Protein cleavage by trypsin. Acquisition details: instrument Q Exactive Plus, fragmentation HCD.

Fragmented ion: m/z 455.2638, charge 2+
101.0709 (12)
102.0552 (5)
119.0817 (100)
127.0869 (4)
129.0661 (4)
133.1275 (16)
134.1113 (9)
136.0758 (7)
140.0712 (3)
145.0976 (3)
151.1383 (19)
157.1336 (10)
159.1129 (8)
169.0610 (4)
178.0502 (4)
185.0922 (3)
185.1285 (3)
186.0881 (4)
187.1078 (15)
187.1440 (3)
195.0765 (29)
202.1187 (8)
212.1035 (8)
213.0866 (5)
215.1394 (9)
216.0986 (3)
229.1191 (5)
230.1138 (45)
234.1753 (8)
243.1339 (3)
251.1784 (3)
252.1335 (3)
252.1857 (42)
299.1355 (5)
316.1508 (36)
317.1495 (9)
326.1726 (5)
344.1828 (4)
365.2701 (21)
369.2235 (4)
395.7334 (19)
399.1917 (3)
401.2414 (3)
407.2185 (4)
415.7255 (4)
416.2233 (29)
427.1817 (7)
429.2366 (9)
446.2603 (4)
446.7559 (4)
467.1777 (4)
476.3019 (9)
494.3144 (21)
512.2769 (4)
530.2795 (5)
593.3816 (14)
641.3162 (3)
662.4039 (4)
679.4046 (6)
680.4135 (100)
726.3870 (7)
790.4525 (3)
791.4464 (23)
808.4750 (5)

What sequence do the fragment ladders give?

The precursor at m/z 455.2638 with charge 2+ has a neutral mass of 908.513 Da.

Stepping through the y ions from the C-terminus, beginning from water plus a proton (19.018):
y1 151.1383: +132.1205 = K(+4.03)
y2 252.1857: +101.0474 = T
y3 365.2701: +113.0844 = L/I
y4 494.3144: +129.0443 = E
y5 593.3816: +99.0672 = V
y6 680.4135: +87.0319 = S
y7 808.4750: +128.0615 = Q
Spacing between the final y ion and MH+: 101.05 = T

b series, N-terminal residue first, counted from a proton (1.007):
b2 230.1138: +229.1065 = maybe Q + T; order not shown
b3 317.1495: +87.0357 = S

Assigned peptide TQSVEITK(+4), theoretical mass 908.512 Da. Caveat: nothing in these steps tells L from I.

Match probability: 99%
Fragment ions:
101.0709	Imm-Q
102.0552	Imm-E
133.1275	y1-H2O
134.1113	y1-NH3
151.1383	y1
159.1129	internal SV-CO
187.1078	internal SV
187.1440	internal IT-CO
202.1187	a2
212.1035	b2-H2O
213.0866	b2-NH3
215.1394	internal IT
216.0986	internal QS
229.1191	internal VE
230.1138	b2
234.1753	y2-H2O
243.1339	internal EI
252.1857	y2
299.1355	b3-H2O
316.1508	internal SVE
317.1495	b3
326.1726	internal EIT-H2O
344.1828	internal EIT
365.2701	y3
395.7334	y7-H2O^2
399.1917	b4-NH3
429.2366	internal SVEI
446.2603	parent-H2O^2
476.3019	y4-H2O
494.3144	y4
593.3816	y5
641.3162	b6-NH3
662.4039	y6-H2O
680.4135	y6
791.4464	y7-NH3
808.4750	y7